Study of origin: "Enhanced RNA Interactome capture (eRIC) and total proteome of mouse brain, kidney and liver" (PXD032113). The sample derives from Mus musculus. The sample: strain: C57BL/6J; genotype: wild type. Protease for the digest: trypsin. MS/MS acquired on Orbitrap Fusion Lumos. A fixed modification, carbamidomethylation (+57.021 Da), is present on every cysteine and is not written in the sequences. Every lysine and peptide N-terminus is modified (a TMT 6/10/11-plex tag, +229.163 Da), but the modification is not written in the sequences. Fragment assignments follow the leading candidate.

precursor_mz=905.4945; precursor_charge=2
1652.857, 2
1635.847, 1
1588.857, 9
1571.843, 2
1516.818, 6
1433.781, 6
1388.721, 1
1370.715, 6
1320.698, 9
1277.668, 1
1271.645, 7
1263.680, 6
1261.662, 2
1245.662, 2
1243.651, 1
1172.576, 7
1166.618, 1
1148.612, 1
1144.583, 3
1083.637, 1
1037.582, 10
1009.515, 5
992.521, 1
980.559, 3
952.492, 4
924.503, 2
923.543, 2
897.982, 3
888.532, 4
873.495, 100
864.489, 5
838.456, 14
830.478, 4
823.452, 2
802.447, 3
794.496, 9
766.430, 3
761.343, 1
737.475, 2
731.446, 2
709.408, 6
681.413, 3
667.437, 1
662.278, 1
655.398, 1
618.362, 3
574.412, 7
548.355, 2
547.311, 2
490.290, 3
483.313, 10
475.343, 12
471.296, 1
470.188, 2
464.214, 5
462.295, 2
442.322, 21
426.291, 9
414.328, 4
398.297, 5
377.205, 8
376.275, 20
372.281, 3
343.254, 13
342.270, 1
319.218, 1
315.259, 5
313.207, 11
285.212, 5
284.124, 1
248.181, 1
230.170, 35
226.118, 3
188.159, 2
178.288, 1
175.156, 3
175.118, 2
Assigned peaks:
230.170 cleaved tag
284.124 GPE internal
376.275 y1
377.205 b1
426.291 b2-CH4SO
462.295 a2
470.188 PEGGE internal
475.343 y2
483.313 b3-CH4SO
490.290 b2
547.311 b3
574.412 y3
709.408 b5-CH4SO
737.475 y4
766.430 b6-CH4SO
794.496 y5
823.452 b7-CH4SO
873.495 prec-CH4SO++
923.543 y6
952.492 b8-CH4SO
980.559 y7
1009.515 b9-CH4SO
1037.582 y8
1148.612 y9-H2O
1166.618 y9
1172.576 b10-CH4SO
1245.662 y10-H2O
1263.680 y10
1271.645 b11-CH4SO
1320.698 y11
1370.715 b12-CH4SO
1433.781 y12
Peptide matches:
- M(ox)LGPEGGEGYVVK (99%)
Modified residues: oxidation on M1
Molecular formula: C75[13C]8H134N16[15N]2O24S
Monoisotopic mass: 1808.9748 Da
Precursor error: -0.2 ppm
Share of listed intensity explained: 65%
Backbone bonds with an ion: 12 of 12
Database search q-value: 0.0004
From protein: Heterogeneous nuclear ribonucleoprotein F (Hnrnpf, Q9Z2X1)
Protein positions: 2-14
Precursor neutral mass: 1808.974 Da